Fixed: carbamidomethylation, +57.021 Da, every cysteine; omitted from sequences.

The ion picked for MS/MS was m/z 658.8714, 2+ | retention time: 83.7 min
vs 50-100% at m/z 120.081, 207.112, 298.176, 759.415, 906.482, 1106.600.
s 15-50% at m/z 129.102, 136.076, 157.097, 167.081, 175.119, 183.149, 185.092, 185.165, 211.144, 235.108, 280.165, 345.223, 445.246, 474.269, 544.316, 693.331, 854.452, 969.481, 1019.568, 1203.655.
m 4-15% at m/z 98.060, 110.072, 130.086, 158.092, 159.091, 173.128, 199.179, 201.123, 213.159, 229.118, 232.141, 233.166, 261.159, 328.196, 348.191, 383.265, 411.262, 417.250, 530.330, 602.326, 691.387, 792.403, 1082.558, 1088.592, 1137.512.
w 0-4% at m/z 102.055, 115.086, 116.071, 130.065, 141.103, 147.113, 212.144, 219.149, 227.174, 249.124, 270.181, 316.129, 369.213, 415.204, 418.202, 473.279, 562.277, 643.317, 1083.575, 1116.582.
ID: LPSLFVWEIGR - 99%
Mods: none | Formula: C64H97N15O15 | Order not fixed by the main ion series: V6-W7
Fragment ions:
y1 175.119
y2 232.141
y3 345.223
y4 474.269
y6 759.415
y7 906.482
y8 1019.568
y9 1106.600
y10 1203.655
y10++ 602.326
b2 211.144
b3 298.176
b4 411.262
y1-NH3 158.092
y3-NH3 328.196
y5-NH3 643.317
y9-H2O 1088.592
b3-H2O 280.165
a2 183.149
a3 270.181
a4 383.265
int. PS-CO 157.097
int. PS-H2O 167.081
int. SL-CO 173.128
int. PS 185.092
int. SL 201.123
int. LF-CO 233.166
int. LF 261.159
int. WE 316.129
int. SLF 348.191
int. PSLF 445.246
int. PSLFV 544.316
imm E 102.055
imm F 120.081
imm W 159.091

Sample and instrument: Sample source (organism): Dreissena polymorpha. For digestion, trypsin was used. The measurements were made on Q Exactive HF.